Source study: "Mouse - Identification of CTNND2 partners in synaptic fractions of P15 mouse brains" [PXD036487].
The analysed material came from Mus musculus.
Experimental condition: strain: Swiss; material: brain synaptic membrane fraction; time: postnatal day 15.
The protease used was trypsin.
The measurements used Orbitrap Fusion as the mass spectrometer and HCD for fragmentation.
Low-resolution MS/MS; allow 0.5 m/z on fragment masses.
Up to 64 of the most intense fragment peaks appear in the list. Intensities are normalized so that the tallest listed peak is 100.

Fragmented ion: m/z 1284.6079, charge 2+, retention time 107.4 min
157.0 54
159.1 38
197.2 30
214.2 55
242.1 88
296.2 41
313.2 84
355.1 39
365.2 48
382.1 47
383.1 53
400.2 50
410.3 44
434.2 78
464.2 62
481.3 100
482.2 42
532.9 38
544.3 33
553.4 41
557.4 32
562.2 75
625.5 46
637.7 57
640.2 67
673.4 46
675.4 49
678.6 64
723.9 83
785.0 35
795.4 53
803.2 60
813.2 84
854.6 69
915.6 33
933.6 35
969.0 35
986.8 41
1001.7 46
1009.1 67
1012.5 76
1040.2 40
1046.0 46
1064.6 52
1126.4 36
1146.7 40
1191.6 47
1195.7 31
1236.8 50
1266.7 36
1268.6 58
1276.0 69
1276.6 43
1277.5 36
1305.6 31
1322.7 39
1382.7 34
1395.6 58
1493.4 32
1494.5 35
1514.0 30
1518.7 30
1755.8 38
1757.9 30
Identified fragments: 434.2 -> y(3); 562.2 -> y(4); 675.4 -> y(5); 1064.6 -> y(8); 1268.6 -> y(10); 1382.7 -> y(11); 1755.8 -> y(14); 242.1 -> b(2); 313.2 -> b(3); 400.2 -> b(4); 296.2 -> b(3)-NH3; 481.3 -> b(5)-H2O; 795.4 -> b(8)-H2O; 214.2 -> a(2); 1276.0 -> precursor-H2O^2; 159.1 -> W immonium; 482.2 -> b(5)-H2O+i
Best hit: QLASVADQPFENGFEEMIQWTK (confidence 0.90)
Modified residues: none; Chemical formula: C115H170N28O37S; Calculated mass: 2567.2002 Da; Measured neutral mass: 2567.201 Da; Stretches of unproven order: Q1-L2, V5-Q8, P9-E11, G13-F14, E15-M17, W20-K22